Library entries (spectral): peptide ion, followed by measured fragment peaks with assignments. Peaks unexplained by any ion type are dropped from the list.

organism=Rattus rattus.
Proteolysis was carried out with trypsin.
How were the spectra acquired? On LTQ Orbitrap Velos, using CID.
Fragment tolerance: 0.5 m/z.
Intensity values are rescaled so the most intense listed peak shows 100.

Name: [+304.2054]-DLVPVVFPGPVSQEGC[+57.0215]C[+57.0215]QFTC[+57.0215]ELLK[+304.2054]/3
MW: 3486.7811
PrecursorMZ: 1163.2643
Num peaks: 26
420.22 21 b1+
451.36 34 y1+
533.32 10 b2+
564.45 16 y2+
604.41 17 a3+
632.38 99 b3+
633.37 26 b3+ isotope
677.66 10 y3+
806.68 20 y4+
924.84 10 y12++
927.64 74 b6+
928.70 36 b6+ isotope
966.69 19 y5+
967.61 11 y5+ isotope
1032.84 34 y14++
1067.66 27 y6+
1068.72 15 y6+ isotope
1074.73 100 b7+
1130.70 15 y16++
1214.82 15 y7+
1215.89 11 y7+ isotope
1342.88 12 y8+
1424.83 29 b11+
1425.87 30 b11+ isotope
1429.01 48 y22++
1484.79 11 y9-H2O+
Probability: 0.99

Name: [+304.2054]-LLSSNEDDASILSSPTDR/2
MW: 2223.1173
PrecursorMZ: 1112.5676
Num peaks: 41
390.32 18 a1+
418.36 100 b1+
419.40 9 b1+ isotope
488.24 22 y4+
503.38 6 a2+
531.46 25 b2+
575.32 12 y5+
600.41 11 b3-H2O+
662.45 17 y6+
775.52 23 y7+
888.71 14 y8+
948.61 11 b6+
975.64 18 y9+
976.60 14 y9+ isotope
1028.78 7 y10-H2O+
1046.64 100 y10+
1047.66 44 y10+ isotope
1063.62 49 b7+
1064.60 26 b7+ isotope
1161.57 58 y11+
1162.59 43 y11+ isotope
1178.66 61 b8+
1179.65 35 b8+ isotope
1249.73 9 b9+
1276.67 21 y12+
1277.59 13 y12+ isotope
1336.77 14 b10+
1337.84 7 b10+ isotope
1405.74 11 y13+
1432.83 17 b11-NH3+
1433.79 7 b11-NH3+ isotope
1449.81 10 b11+
1519.80 23 y14+
1562.96 13 b12+
1564.04 10 b12+ isotope
1606.87 9 y15+
1693.92 53 y16+
1694.79 32 y16+ isotope
1718.94 8 b14-H2O+
1806.91 58 y17+
1807.97 47 y17+ isotope
Probability: 0.99